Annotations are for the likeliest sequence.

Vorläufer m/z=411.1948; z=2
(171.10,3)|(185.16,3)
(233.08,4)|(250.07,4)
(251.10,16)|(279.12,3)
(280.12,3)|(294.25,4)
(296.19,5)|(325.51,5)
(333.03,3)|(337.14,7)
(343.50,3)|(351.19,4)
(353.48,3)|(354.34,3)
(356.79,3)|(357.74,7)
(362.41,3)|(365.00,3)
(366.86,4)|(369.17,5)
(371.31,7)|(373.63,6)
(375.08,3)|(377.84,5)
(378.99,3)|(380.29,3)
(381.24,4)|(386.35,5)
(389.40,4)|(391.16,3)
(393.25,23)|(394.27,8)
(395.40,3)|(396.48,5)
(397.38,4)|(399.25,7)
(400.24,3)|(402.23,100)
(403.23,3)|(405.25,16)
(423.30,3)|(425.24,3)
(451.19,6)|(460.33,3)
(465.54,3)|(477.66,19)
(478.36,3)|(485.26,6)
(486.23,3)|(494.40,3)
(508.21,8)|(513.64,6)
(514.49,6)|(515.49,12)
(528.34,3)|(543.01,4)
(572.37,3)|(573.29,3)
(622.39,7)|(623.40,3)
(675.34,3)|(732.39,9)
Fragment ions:
250.07 y2
337.14 y3
451.19 y5
508.21 y6
371.31 b4
485.26 b6
572.37 b7
732.39 b8
296.19 b3-H2O
402.23 precursor-H2O++
Sequences that fit: {"ISIGGGSC(+57.02)A": "high"}
Chemical formula: C32H56N10O13S
Error: +0.2 ppm
Explained intensity: 36%
Specificity: one end was not made by the enzyme
Order taken from the database: I1-I3

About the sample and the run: Organism of origin: Homo sapiens. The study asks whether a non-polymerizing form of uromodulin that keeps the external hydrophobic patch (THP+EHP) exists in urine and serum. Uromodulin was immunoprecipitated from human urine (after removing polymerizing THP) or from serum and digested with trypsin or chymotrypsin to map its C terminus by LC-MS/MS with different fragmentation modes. Recorded for this sample: method: Orbitrap Fusion Lumos, trypsin digest, CID. For digestion, trypsin was used. The peptide ions were fragmented by CID. Expect fragment mass errors of up to 0.5 m/z.